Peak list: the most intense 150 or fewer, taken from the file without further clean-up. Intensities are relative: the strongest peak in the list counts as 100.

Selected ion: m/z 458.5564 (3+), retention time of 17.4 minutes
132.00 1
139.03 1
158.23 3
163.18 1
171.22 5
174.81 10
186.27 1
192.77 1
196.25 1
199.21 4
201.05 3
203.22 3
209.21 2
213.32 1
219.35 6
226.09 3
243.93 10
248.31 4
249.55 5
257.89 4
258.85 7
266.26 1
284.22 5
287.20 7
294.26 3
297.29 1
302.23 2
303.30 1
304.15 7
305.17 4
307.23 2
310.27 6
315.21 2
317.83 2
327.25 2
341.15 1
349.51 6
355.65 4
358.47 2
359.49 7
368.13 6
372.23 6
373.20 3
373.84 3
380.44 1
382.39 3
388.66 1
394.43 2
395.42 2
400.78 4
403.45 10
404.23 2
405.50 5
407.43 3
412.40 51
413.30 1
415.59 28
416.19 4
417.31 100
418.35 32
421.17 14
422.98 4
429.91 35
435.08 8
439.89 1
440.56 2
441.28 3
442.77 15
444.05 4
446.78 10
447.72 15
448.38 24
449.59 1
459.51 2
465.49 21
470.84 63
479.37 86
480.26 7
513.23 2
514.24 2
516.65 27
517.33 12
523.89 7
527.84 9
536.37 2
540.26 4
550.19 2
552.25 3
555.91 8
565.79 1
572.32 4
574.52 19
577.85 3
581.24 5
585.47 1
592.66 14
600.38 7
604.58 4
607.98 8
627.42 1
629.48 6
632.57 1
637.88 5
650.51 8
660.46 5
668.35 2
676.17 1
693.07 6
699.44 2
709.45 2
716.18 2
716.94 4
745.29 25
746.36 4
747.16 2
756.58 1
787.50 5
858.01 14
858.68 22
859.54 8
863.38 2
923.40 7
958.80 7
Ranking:
#1 DGHYTGNLVNGAR 99%
Mods: none | Molecular formula: C57H88N20O20 | Explained intensity: 37% | Bond coverage: 5 of 12 | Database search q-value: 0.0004 | Protein match: 3-aminobutyryl-CoA ammonia lyase (kal_1, A0A136WGP9) | Species: Anaerotignum neopropionicum | Order not shown by the fragments: D1-H3, Y4-T5, G6-N7, N10-R13
Peak labels:
| m/z | ion |
|---|---|
| 417.31 | y4 |
| 629.48 | y6 +LV |
| 310.27 | b3 +DGH |
| 574.52 | b5 +YT |
| 745.29 | b7 +GN |
| 858.68 | b8 +L |
| 429.91 | b8++ |
| 479.37 | b9++ +V |
| 592.66 | y11-H2O++ |
| 421.17 | b8-H2O++ or b8-NH3++ |
| 418.35 | y4 13C |
| 746.36 | b7 13C |
| 859.54 | b8 13C |

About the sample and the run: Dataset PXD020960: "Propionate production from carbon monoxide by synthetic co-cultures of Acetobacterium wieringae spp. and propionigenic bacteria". Species in the dataset: Acetobacterium wieringae and Anaerotignum neopropionicum DSM 3847. The sample: strain: Acetobacterium wieringae strain JM + Anaerotignum neopropionicum DSM 3847; material: cell pellet; treatment: carbon monoxide with 20 mM acetate; medium: basal medium with 1 mM formate, 0.1 g/L yeast extract, 20 mM acetate, CO/N2/CO2 (50:30:20) headspace; time: day 15; extract: SDS lysate, in-gel trypsin digest; fraction: gel slice 2. Digest: trypsin. Tandem mass spectra were obtained on LTQ Orbitrap by means of CID fragmentation. Fragments were measured at unit resolution, so match them within 0.5 m/z.